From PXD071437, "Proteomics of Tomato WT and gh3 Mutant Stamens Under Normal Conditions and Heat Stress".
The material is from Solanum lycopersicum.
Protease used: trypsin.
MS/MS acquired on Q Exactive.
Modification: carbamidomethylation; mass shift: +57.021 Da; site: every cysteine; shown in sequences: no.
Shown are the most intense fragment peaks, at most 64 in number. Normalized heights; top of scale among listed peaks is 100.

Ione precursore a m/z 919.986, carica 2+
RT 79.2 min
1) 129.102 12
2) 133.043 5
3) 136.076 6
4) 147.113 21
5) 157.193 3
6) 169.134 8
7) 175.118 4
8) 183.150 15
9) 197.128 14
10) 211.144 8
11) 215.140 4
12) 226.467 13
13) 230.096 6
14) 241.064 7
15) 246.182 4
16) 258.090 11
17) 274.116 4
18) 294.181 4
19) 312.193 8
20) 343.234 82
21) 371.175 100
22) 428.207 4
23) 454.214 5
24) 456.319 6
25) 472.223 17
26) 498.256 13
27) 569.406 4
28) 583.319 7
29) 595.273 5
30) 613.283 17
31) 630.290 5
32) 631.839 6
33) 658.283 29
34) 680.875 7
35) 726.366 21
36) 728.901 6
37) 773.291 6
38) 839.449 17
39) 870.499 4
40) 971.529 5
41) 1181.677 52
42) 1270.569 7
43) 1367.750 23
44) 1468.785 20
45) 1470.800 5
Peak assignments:
y1 +K 147.113
y2 +V 246.182
y3 +P 343.234
y4 +I 456.319
y5 +I 569.406
y8 +ADD 870.499
y9 +T 971.529
y11 +PL 1181.677
y13 +GE 1367.750
y14 +T 1468.785
b2 +CP 258.090
b3 +I 371.175
b4 +T 472.223
b6 +GE 658.283
b12 1270.569
y1-H2O 129.102
b4-H2O 454.214
a1 133.043
a2 230.096
a6 630.290
internal-PV-CO 169.134
internal-PI-CO 183.150
internal-PV 197.128
internal-PI 211.144
internal-IT 215.140
internal-PIT-H2O 294.181
internal-PIT 312.193
internal-PITGE 498.256
internal-PLTADD 613.283
Putative peptide: CPITGEPLTADDIIPVK
Estimated confidence: 0.99
Mods: only the fixed ones; Chemical formula: C81H135N19O27S; Explained intensity: 81%; Cleavages seen: 11 of 16; Source protein: Pre-mRNA-processing factor 19 (LOC101263464, A0A3Q7I8V0); Location: 38-54; Protein's organism: Solanum lycopersicum; Measured neutral mass: 1837.957 Da; Stretches of unproven order: C1-P2, G5-E6, P7-L8, A10-D12